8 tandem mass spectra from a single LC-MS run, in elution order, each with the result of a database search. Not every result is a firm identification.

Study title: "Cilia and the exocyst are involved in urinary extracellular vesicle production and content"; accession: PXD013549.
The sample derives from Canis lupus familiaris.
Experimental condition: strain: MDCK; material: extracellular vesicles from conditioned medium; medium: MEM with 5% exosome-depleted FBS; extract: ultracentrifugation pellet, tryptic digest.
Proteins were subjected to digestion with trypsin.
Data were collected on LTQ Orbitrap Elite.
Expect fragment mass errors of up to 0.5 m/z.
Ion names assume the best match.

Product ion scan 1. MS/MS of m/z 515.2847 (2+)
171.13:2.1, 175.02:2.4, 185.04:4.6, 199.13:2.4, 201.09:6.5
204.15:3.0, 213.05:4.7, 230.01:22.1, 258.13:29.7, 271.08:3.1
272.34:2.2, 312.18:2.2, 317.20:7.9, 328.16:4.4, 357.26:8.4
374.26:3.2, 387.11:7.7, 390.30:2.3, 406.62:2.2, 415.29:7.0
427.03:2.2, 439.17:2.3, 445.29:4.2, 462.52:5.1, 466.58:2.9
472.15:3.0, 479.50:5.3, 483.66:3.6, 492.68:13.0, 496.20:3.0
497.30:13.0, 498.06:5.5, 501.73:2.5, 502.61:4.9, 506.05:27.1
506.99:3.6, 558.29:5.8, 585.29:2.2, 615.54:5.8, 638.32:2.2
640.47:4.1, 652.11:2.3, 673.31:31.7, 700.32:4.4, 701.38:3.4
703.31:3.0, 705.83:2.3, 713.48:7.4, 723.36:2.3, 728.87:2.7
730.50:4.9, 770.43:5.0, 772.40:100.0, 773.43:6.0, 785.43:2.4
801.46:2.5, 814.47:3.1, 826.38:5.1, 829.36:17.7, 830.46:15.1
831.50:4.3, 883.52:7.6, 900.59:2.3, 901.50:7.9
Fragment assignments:
a(2)+	230.01
b(2)+	258.13
y(3)+	317.20
b(3)+	357.26
y(4)+	445.29
b(4)+	472.15
p-H2O++	506.05
y(5)+	558.29
b(5)+	585.29
y(6)+	673.31
b(6)+	713.48
b(7)+	770.43
y(7)+	772.40
y(7)+ iso1	773.43
y(8)+	901.50
Ranking:
1. [Carbamidomethyl]-AEVDLQGIK (0.60)
2. AE[Carbamidomethyl]VDLQGIK (0.05)
3. other (0.35)
Too few site-determining ions to place the modification firmly.

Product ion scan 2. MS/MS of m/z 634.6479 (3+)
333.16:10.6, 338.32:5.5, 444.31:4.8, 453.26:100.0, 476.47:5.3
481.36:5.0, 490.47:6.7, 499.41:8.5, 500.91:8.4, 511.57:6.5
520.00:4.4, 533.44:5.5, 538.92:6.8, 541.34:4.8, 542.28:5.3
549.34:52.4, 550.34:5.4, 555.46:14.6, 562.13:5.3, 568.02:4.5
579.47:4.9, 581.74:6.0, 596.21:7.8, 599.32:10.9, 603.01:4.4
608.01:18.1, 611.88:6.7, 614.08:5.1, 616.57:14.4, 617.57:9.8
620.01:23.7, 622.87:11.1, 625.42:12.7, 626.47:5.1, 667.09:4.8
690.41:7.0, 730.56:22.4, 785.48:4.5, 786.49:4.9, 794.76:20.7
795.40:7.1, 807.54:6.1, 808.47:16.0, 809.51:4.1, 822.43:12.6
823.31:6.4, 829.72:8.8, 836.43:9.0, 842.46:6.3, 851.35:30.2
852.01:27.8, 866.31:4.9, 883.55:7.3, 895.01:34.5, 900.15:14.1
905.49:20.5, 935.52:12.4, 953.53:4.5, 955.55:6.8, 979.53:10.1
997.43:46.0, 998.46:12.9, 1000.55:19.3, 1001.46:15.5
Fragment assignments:
y(3)+	333.16
y(9)++	453.26
b(9)++	499.41
y(14)++	730.56
b(15)++	785.48
y(15)++	794.76
y(8)+	808.47
y(16)++	851.35
y(17)++	895.01
y(9)+	905.49
b(9)-H2O+	979.53
b(9)+	997.43
b(9)+ iso1	998.46
Ranking:
1. LSLEGDH[Carbamidomethyl]STPPSAYGSVK (0.50)
2. LSLEGD[Carbamidomethyl]HSTPPSAYGSVK (0.20)
3. other (0.30)
Too few site-determining ions to place the modification firmly.

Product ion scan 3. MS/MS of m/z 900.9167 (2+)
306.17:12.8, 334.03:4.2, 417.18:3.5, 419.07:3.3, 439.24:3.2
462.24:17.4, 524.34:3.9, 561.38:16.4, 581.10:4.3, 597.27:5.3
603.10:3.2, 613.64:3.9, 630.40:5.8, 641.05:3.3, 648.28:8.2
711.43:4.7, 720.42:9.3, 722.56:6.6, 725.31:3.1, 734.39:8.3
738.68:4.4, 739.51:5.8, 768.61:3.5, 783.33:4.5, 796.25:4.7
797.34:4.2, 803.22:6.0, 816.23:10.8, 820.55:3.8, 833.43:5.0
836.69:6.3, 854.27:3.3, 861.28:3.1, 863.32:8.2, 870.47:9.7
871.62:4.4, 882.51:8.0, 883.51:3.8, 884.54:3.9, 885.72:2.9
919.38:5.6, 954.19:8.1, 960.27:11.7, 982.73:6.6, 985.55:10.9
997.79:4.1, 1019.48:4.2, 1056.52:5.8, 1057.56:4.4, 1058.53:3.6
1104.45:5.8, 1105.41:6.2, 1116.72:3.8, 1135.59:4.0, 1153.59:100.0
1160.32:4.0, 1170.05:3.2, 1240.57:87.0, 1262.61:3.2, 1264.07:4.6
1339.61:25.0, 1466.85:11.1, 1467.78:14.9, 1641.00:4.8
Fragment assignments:
a(2)+	306.17
y(3)-NH3+	417.18
b(3)+	462.24
b(4)+	561.38
y(4)+	597.27
b(5)-H2O+	630.40
b(5)+	648.28
y(13)++	734.39
y(6)+	783.33
y(14)++ or b(7)+	816.23
y(7)+	870.47
y(7)+ iso1	871.62
y(8)+	985.55
y(9)+	1056.52
y(10)-H2O+	1135.59
y(10)+	1153.59
y(11)+	1240.57
y(12)+	1339.61
b(13)+	1466.85
y(13)+	1467.78
Ranking:
1. [Carbamidomethyl]-LYQVSPADSGEYVC[Carbamidomethyl]R (0.70)
2. other (0.30)

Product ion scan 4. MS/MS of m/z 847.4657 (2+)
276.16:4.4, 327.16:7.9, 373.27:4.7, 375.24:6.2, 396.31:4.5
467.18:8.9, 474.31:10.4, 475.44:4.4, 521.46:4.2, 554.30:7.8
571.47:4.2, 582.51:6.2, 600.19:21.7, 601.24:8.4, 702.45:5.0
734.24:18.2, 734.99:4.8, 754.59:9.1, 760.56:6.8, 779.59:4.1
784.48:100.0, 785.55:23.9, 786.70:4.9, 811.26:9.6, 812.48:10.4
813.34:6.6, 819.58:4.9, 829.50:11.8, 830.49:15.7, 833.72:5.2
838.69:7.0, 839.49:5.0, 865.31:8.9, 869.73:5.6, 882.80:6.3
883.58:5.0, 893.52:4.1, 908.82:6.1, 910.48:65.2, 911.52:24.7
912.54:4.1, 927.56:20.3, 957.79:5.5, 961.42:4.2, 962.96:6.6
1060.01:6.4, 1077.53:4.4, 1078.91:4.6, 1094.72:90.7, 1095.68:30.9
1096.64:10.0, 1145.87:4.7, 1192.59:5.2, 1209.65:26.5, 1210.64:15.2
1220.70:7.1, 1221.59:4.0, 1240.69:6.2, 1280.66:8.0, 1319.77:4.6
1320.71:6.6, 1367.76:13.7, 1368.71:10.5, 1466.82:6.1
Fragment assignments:
y(2)+	276.16
b(3)+	327.16
y(3)+	375.24
b(4)-H2O+	396.31
b(5)-H2O+	467.18
y(4)+	474.31
y(4)+ iso1	475.44
b(6)+	600.19
b(6)+ iso1	601.24
y(14)++	734.24
y(7)+	784.48
y(7)+ iso1	785.55
b(8)+	811.26
b(9)-NH3+	893.52
b(9)+	910.48
b(9)+ iso1	911.52
y(10)-NH3+	1077.53
y(10)+	1094.72
y(10)+ iso1	1095.68
y(11)+	1209.65
y(11)+ iso1	1210.64
b(12)+	1220.70
b(12)+ iso1	1221.59
y(12)+	1280.66
b(13)+	1319.77
y(13)+	1367.76
y(13)+ iso1	1368.71
y(14)+	1466.82
Ranking:
1. [Carbamidomethyl]-VAVSADPNVPNVVVTR (0.65)
2. other (0.35)

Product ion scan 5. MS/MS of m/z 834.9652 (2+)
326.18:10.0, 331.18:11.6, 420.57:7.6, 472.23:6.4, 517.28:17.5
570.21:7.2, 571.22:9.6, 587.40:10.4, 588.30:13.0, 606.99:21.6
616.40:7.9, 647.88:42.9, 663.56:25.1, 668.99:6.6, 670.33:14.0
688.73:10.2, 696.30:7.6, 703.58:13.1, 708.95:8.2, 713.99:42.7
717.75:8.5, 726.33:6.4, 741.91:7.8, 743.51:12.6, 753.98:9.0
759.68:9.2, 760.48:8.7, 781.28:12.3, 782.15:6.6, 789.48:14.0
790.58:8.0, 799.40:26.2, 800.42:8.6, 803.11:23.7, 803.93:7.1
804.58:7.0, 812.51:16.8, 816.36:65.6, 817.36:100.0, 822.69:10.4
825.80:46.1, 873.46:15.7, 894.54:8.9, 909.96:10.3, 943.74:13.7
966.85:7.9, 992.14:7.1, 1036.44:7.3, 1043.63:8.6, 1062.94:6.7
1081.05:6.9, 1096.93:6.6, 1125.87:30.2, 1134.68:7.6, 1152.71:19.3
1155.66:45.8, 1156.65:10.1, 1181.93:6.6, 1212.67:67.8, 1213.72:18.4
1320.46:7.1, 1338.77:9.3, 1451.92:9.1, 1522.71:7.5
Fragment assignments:
b(3)-H2O+	326.18
y(3)+	331.18
y(5)+	517.28
y(11)++	606.99
y(12)++	663.56
y(13)++	713.99
p-H2O++	825.80
y(8)+	873.46
b(10)-H2O+	1134.68
b(10)+	1152.71
y(10)+	1155.66
y(10)+ iso1	1156.65
y(11)+	1212.67
y(11)+ iso1	1213.72
b(12)+	1338.77
b(13)+	1451.92
Ranking:
1. ELTIGPK[Carbamidomethyl]LQDADIAK (0.60)
2. ELTIGPKLQD[Carbamidomethyl]ADIAK (0.10)
3. other (0.30)
Too few site-determining ions to place the modification firmly.

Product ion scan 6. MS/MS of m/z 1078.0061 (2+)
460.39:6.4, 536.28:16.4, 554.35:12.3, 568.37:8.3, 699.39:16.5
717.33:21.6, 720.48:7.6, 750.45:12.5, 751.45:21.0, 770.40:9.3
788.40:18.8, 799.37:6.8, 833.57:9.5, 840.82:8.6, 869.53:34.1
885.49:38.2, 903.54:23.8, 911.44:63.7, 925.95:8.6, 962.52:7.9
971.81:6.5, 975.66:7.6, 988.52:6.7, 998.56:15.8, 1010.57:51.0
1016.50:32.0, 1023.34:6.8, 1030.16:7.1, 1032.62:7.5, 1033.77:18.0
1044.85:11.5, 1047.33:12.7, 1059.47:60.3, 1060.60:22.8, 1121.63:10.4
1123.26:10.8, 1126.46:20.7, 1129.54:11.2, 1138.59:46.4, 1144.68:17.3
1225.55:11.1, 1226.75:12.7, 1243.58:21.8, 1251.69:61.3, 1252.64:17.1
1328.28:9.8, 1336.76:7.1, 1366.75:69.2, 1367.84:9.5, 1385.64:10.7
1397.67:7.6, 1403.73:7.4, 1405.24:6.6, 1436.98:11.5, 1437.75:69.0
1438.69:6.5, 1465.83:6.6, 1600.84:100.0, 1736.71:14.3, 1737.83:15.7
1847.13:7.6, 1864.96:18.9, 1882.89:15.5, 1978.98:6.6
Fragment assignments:
b(5)-H2O+	536.28
b(5)+	554.35
b(6)-H2O+	699.39
b(6)+	717.33
y(6)+	751.45
b(7)-H2O+	770.40
b(7)+	788.40
y(14)++	869.53
b(8)-H2O+	885.49
b(8)+	903.54
y(7)+	911.44
y(15)++	925.95
a(9)+	988.52
b(9)-H2O+	998.56
y(8)+	1010.57
b(9)+	1016.50
y(9)-NH3+	1121.63
y(9)+	1138.59
b(10)+	1144.68
b(11)+	1243.58
y(10)+	1251.69
y(10)+ iso1	1252.64
y(11)+	1366.75
y(11)+ iso1	1367.84
b(12)-H2O+	1385.64
b(12)+	1403.73
y(12)+	1437.75
y(12)+ iso1	1438.69
y(13)+	1600.84
b(16)-H2O+	1864.96
b(16)+	1882.89
Ranking:
1. ESSLHYADIQVC[Carbamidomethyl]SYTQPR selected as M+1 (0.99)

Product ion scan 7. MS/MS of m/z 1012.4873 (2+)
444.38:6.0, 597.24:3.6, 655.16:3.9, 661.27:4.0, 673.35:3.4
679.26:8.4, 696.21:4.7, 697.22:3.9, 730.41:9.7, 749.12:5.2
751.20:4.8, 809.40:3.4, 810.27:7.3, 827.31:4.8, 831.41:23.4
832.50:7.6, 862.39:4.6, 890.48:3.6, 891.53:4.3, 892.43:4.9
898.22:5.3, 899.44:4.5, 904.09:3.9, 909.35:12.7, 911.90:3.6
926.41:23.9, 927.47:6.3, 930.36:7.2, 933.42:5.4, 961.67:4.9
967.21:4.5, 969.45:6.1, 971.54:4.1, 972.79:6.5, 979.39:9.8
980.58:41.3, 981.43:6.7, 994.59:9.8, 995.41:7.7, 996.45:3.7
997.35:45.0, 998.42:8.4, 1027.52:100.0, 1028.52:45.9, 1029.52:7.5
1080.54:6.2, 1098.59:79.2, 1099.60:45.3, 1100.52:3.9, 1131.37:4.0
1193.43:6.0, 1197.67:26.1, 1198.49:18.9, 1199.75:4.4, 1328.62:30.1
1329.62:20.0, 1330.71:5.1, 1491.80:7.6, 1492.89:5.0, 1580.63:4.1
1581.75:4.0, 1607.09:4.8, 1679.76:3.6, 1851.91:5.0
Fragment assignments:
y(4)+	444.38
y(6)+	673.35
b(6)-NH3+	679.26
b(6)+	696.21
y(7)+	730.41
b(7)-H2O+	809.40
b(7)-NH3+	810.27
b(7)+	827.31
y(8)+	831.41
y(8)+ iso1	832.50
b(8)-NH3+	909.35
b(8)+	926.41
b(8)+ iso1	927.47
y(9)+	930.36
a(9)+	969.45
b(9)-H2O+	979.39
b(9)+	997.35
b(9)+ iso1	998.42
y(10)+	1027.52
y(10)+ iso1	1028.52
y(11)-H2O+	1080.54
y(11)+	1098.59
y(11)+ iso1	1099.60
b(11)+	1193.43
y(12)+	1197.67
y(12)+ iso1	1198.49
y(13)+	1328.62
y(13)+ iso1	1329.62
y(14)+	1491.80
y(14)+ iso1	1492.89
b(15)+	1580.63
b(15)+ iso1	1581.75
b(16)+	1679.76
Ranking:
1. PSSM[Oxidation]NYMVAPVTGNDVGIR (0.75)
2. P[Oxidation]SSMNYMVAPVTGNDVGIR (0.20)
Too few site-determining ions to place the modification firmly.

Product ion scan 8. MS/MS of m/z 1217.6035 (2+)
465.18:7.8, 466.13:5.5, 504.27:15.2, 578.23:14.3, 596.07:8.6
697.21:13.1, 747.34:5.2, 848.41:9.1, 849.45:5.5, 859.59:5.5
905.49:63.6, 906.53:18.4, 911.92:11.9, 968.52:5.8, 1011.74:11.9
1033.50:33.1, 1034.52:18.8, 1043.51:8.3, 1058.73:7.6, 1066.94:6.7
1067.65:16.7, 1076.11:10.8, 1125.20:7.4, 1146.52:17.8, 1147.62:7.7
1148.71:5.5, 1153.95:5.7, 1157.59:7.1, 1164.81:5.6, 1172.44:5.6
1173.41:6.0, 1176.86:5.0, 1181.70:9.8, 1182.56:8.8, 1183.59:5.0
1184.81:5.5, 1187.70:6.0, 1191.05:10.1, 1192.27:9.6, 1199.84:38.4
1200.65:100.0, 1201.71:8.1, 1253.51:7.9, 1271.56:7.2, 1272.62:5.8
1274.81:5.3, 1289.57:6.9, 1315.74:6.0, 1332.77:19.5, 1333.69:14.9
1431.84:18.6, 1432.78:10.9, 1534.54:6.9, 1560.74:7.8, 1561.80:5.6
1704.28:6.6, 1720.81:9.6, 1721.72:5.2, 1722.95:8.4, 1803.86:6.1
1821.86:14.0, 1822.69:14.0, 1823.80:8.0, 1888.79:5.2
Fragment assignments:
y(4)+	504.27
b(6)-NH3+	697.21
y(6)+	747.34
y(7)+	848.41
y(7)+ iso1	849.45
y(8)+	905.49
y(8)+ iso1	906.53
y(16)++	911.92
y(18)++	1011.74
y(9)+	1033.50
y(9)+ iso1	1034.52
y(20)++	1125.20
y(10)+	1146.52
y(10)+ iso1	1147.62
y(11)-NH3+	1200.65
y(11)-NH3+ iso1	1201.71
b(11)-NH3+	1271.56
b(11)-NH3+ iso1	1272.62
y(12)-NH3+	1315.74
y(12)+	1332.77
y(12)+ iso1	1333.69
y(13)+	1431.84
y(13)+ iso1	1432.78
y(14)+	1560.74
y(14)+ iso1	1561.80
y(15)+	1720.81
y(15)+ iso1	1721.72
y(16)-H2O+	1803.86
y(16)+	1821.86
y(16)+ iso1	1822.69
Ranking:
1. [Carbamidomethyl]-QVQSLTC[Carbamidomethyl]EVDALKGTNESLER (0.70)
2. other (0.30)